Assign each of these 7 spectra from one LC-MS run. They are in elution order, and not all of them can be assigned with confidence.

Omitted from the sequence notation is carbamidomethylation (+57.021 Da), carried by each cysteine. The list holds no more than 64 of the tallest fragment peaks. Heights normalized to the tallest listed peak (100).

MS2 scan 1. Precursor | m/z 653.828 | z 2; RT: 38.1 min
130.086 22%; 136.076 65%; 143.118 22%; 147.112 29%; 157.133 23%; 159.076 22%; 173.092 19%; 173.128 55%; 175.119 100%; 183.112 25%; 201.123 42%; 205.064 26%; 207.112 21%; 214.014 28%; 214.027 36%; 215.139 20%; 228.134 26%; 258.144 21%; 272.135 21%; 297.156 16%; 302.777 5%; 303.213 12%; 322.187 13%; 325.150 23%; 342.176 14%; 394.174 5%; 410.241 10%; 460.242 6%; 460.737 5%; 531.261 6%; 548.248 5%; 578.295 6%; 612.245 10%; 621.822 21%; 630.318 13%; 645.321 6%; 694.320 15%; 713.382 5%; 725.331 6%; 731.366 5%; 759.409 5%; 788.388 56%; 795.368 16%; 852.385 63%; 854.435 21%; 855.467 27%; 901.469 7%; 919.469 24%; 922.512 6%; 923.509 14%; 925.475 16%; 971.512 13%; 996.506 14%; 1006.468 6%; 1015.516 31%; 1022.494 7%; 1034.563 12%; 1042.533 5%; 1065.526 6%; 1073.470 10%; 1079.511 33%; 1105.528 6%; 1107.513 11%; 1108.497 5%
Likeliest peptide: LNGGLGTSM(ox)GLDR 0.95
Intensity explained: 37%
Order taken from the database: L1-N2, S8-D12
Peak assignments:
y1 +R	175.12
y6	694.32
y7 +T	795.37
y8 +G	852.39
y10 +GL	1022.49
y11 +G	1079.51
b2 +LN	228.13
b4 +GG	342.18
y2-18	272.14
y6-64	630.32
y7-64	731.37
y8-64	788.39
y9-64	901.47
y11-64	1015.52
y11-18^2+	531.26
b4-17	325.15
precursor-64^2+	621.82

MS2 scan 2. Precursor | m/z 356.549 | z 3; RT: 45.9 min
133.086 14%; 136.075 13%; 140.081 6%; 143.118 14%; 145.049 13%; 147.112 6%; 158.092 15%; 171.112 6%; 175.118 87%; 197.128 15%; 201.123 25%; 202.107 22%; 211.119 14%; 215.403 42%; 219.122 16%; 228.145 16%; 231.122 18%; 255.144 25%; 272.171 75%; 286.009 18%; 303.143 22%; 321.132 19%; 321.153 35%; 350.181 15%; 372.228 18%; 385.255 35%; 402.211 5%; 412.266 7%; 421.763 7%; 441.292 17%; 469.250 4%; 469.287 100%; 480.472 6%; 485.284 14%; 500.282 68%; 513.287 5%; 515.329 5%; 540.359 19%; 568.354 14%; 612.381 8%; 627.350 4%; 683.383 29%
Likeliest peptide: ARLAGVDLPR 0.50 / ARIAGVDLPR 0.50
These differ only by I and L, which have the same mass.
Peak assignments for the leading candidate:
y1 +R	175.12
y2 +P	272.17
y3 +L	385.26
y4 +D	500.28
b2 +AR	228.15
b4 +LA	412.27
b5 +G	469.29
b6 +V	568.35
b7 +D	683.38
y1-17	158.09
y2-17	255.14
b2-17	211.12
a5	441.29
a6	540.36

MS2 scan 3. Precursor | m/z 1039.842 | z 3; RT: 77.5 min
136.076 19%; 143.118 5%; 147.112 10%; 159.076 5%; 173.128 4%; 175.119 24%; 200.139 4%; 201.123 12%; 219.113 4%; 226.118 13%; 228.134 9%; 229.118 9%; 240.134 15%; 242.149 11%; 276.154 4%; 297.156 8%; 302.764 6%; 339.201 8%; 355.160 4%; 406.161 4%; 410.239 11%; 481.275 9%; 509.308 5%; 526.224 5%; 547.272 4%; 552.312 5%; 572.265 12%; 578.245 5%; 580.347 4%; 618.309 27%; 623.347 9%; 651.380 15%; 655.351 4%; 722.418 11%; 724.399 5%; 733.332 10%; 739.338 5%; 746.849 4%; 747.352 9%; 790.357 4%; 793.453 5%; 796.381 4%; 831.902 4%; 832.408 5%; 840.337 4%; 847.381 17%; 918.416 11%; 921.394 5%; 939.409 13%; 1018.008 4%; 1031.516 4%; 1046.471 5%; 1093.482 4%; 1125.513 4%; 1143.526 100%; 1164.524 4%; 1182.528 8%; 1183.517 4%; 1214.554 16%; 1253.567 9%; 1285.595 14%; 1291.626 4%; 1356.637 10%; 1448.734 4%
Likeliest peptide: AFEETFDVTAAAPAAVAVAAAPGAAGGDAAAEEK 0.99
Intensity explained: 66%
Order taken from the database: A1-F2, E3-T5, F6-D7, T9-A11, P13-V18, G23-A24, A30-E32
Peak assignments:
y1 +K	147.11
y2 +E	276.15
y5 +AAE	547.27
y6 +A	618.31
y7 +D	733.33
y8 +G	790.36
y9 +G	847.38
y10 +A	918.42
y12 +GA	1046.47
y13 +P	1143.53
y13^2+	572.27
y14 +A	1214.55
y15 +A	1285.60
y16 +A	1356.64
b2 +AF	219.11
b5 +EET	578.25
b7 +FD	840.34
b8 +V	939.41
b11 +TAA	1182.53
b12 +A	1253.57
y13-18	1125.51
b8-18	921.39
b10-18	1093.48
b11-18	1164.52
internal VT-28	173.13
internal VT	201.12
internal APG	226.12
internal AAP	240.13
internal AAV	242.15
internal AAPG	297.16
internal PAAV	339.20
internal FEE	406.16
internal PAAVA	410.24
internal PAAVAV	509.31

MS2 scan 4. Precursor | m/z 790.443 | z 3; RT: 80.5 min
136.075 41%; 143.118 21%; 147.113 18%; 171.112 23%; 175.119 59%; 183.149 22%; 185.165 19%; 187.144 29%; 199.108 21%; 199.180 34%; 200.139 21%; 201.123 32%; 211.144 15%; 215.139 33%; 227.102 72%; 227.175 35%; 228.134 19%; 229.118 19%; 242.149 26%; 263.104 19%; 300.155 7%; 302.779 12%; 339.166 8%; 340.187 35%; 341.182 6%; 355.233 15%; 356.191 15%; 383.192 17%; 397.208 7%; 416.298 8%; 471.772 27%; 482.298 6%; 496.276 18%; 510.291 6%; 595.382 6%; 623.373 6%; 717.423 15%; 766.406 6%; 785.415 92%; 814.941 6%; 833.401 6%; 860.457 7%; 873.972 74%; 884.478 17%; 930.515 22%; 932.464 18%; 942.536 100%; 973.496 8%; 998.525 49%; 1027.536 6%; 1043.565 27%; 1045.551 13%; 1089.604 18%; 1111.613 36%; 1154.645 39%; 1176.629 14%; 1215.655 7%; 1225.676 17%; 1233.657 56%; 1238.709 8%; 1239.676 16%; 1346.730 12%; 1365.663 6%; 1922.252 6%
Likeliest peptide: LGLPELPTTTIGSFPQTAEIRK 0.99
Intensity explained: 37%
Order taken from the database: L1-G2, P4-E5, P7-T10, P15-Q16, T17-E19, I20-R21
Peak assignments:
y1 +K	147.11
y3 +IR	416.30
y6 +TAE	717.42
y8 +PQ	942.54
y8^2+	471.77
y9 +F	1089.60
y10 +S	1176.63
y11 +G	1233.66
y12 +I	1346.73
y16^2+	873.97
y17^2+ +L	930.52
y19^2+ +PE	1043.57
b2 +LG	171.11
b5 +LPE	510.29
b6 +L	623.37
y3-17^2+	200.14
y11-18	1215.66
y14-17^2+	766.41
a2	143.12
a5	482.30
a6	595.38
internal PTT	300.16
internal LPE	340.19
internal GLPE	397.21

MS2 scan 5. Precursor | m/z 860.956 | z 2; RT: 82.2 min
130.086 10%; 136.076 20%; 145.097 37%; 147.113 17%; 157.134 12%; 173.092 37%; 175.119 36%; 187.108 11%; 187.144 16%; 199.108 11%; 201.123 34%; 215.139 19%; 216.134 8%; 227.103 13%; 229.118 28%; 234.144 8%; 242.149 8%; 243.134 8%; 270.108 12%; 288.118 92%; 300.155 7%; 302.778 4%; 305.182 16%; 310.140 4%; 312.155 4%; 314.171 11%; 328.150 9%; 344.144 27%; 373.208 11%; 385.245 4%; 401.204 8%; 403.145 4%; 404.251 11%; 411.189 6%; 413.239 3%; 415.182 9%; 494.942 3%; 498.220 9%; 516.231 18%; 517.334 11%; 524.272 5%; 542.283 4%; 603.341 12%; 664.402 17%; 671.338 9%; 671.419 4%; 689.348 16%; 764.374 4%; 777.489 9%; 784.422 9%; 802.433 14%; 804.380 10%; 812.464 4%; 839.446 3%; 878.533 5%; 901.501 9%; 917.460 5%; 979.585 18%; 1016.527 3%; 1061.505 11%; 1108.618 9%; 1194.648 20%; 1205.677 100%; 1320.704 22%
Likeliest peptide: TADLDPETTLFIVASK 0.99
Intensity explained: 74%
Order taken from the database: T1-A2
Peak assignments:
y1 +K	147.11
y2 +S	234.14
y3 +A	305.18
y4 +V	404.25
y5 +I	517.33
y6 +F	664.40
y7 +L	777.49
y8 +T	878.53
y9 +T	979.59
y10 +E	1108.62
y11 +P	1205.68
y11^2+	603.34
y12 +D	1320.70
b2 +TA	173.09
b3 +D	288.12
b4 +L	401.20
b5 +D	516.23
y1-17	130.09
y2-18	216.13
b3-18	270.11
b5-18	498.22
a2	145.10
a4	373.21
internal TL-28	187.14
internal PE-28	199.11
internal DL-28	201.12
internal TL	215.14
internal PE	227.10
internal DL	229.12
internal ADL	300.16
internal PET-18	310.14
internal PET	328.15
internal DLD	344.14
internal ADLD	415.18
internal PETTL	542.28
internal PETTLF	689.35

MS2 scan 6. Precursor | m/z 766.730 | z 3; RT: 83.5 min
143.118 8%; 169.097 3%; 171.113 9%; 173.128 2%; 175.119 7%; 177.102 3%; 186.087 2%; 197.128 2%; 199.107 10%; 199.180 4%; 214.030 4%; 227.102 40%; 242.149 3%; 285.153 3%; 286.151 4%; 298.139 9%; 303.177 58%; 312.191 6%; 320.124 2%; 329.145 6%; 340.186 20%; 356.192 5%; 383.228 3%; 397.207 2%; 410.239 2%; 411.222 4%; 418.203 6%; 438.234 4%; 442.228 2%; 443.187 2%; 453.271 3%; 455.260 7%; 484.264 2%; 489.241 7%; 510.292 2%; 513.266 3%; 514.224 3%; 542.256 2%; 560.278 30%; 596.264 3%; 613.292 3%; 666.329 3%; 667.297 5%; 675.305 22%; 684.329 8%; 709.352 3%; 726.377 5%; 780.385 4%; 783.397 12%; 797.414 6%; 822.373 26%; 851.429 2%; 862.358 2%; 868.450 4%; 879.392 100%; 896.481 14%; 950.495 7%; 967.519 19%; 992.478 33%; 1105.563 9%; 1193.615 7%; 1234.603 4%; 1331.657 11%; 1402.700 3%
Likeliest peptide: AVANVNDVIAPEIIGFDAADQR 0.99
Intensity explained: 88%
Order taken from the database: A1-V2, N6-D7
Peak assignments:
y1 +R	175.12
y2 +Q	303.18
y3 +D	418.20
y4 +A	489.24
y5 +A	560.28
y6 +D	675.31
y7 +F	822.37
y8 +G	879.39
y9 +I	992.48
y10 +I	1105.56
y11 +E	1234.60
y12 +P	1331.66
y12^2+	666.33
y13 +A	1402.70
b2 +AV	171.11
b3 +A	242.15
b4 +N	356.19
b5 +V	455.26
b7 +ND	684.33
b8 +V	783.40
b9 +I	896.48
b10 +A	967.52
b12 +PE	1193.62
y2-17	286.15
b5-17	438.23
b7-17	667.30
b10-17	950.50
a2	143.12
internal AP	169.10
internal AN	186.09
internal PE-28	199.11
internal PE	227.10
internal VAN	285.15
internal APE	298.14
internal GFD	320.12
internal VND	329.15
internal PEI	340.19
internal IAPE	411.22
internal NDVI	442.23
internal NVND	443.19
internal PEII	453.27
internal PEIIG	510.29

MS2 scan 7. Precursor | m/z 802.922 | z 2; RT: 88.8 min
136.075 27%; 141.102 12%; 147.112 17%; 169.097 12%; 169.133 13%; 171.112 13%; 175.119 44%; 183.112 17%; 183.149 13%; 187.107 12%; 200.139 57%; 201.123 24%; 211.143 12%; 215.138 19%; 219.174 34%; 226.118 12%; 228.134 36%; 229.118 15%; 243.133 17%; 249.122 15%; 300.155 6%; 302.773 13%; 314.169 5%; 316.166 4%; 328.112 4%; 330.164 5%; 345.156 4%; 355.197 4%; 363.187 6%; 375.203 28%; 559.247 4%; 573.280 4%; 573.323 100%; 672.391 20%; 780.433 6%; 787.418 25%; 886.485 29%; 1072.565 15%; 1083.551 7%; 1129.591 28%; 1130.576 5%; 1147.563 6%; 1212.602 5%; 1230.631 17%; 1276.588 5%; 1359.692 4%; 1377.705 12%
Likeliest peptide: NLFTGWVDVPLSEK 0.99
Intensity explained: 62%
Order taken from the database: N1-L2, P10-L11, S12-E13
Peak assignments:
y1 +K	147.11
y3 +SE	363.19
y5 +PL	573.32
y6 +V	672.39
y7 +D	787.42
y8 +V	886.49
y9 +W	1072.57
y10 +G	1129.59
y11 +T	1230.63
y12 +F	1377.71
b2 +NL	228.13
b3 +F	375.20
y12-18	1359.69
a2	200.14
internal LS-18	183.11
internal PL-28	183.15
internal LS	201.12
internal PL	211.14
internal FT	249.12
internal VDV	314.17
internal LSE	330.16
internal TGW	345.16

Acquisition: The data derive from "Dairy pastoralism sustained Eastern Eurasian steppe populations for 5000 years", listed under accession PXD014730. Ancient dental calculus from individuals at archaeological sites in the Eastern Eurasian steppe was analysed by shotgun proteomics to detect dietary milk proteins. The aim was to date the onset of ruminant and horse dairying across about 5000 years. Sample conditions: organism: Homo sapiens (ancient); material: dental calculus; extract: demineralized, SP3 protein extraction. Protease used: trypsin. For these measurements the instrument was Q Exactive.